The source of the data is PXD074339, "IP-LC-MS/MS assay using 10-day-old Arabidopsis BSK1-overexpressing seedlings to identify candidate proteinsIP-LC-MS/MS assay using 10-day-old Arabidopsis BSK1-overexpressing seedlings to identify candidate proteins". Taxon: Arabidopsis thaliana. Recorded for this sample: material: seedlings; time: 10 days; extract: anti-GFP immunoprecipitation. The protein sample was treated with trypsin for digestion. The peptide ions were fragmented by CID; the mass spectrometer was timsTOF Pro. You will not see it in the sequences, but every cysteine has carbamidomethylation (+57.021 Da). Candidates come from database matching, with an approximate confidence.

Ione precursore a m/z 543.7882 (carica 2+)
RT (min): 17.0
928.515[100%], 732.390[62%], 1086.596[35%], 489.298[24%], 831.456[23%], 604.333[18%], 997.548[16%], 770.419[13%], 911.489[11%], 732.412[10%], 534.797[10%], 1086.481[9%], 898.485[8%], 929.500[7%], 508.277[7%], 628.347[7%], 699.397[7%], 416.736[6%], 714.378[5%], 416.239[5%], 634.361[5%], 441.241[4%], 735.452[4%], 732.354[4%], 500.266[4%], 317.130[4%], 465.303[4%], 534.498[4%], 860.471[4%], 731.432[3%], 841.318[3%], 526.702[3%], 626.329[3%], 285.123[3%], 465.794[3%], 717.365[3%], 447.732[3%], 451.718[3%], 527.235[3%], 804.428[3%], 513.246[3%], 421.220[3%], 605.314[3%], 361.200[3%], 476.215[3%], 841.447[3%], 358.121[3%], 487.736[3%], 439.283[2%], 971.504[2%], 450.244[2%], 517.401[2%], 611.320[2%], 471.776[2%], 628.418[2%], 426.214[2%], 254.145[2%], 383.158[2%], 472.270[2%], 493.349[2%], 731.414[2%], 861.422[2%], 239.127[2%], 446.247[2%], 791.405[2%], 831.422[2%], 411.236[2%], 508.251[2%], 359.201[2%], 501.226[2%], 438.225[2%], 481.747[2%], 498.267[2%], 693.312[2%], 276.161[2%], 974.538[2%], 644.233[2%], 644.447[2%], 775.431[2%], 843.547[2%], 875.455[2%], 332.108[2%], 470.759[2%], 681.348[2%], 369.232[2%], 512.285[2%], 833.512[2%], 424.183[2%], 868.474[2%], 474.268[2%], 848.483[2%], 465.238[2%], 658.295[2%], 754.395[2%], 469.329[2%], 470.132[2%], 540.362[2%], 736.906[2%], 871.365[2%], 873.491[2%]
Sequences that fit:
  ASPVQDKWR [very high]
Modifications: none
Calculated monoisotopic mass: 1085.5618 Da
Error: +0.1 ppm
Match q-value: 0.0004
Residues whose order the peaks leave open: W8-R9
Peak identities: 361.20 = y2, 416.24 = y6(2+), 447.73 = b8-H2O(2+), 472.27 = y3-NH3, 489.30 = y3, 508.28 = y8(2+), 534.80 = p-H2O(2+), 604.33 = y4, 714.38 = y5-H2O, 732.39 = y5, 754.40 = int(PVQDKW), 831.46 = y6, 911.49 = y7-NH3, 928.52 = y7, 997.55 = y8-H2O